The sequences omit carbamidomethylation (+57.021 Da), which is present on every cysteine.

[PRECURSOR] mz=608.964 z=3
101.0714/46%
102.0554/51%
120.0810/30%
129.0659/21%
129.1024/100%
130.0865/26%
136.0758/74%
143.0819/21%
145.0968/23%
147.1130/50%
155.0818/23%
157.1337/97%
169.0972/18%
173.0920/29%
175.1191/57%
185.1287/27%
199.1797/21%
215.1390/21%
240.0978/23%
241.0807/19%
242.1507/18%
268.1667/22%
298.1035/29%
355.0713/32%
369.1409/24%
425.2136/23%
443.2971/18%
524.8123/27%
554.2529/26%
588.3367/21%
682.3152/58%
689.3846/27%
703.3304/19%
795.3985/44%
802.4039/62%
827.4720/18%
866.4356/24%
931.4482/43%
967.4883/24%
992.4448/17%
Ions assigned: y1 +R at 175.1191, y3 +SY at 425.2136, y4 +E at 554.2529, y5 +Q at 682.3152, y6 +L at 795.3985, y7 +A at 866.4356, y8 +T at 967.4883, b2 +AI at 185.1287, b3 +G at 242.1507, a2 at 157.1337, imm(Q) at 101.0714, imm(E) at 102.0554, imm(Y) at 136.0758
Likeliest peptide: AIGSGSEGAQTALQESYR, near certain
Modified residues: none
Monoisotopic mass: 1823.8650 Da
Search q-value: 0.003

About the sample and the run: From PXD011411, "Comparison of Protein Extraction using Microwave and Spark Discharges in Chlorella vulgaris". The sample comes from Chlorella vulgaris. Sample conditions: material: whole cells; treatment: spark discharge; extract: pellet; time: directly processed. The proteins underwent trypsin digestion. Acquired on Q Exactive with HCD.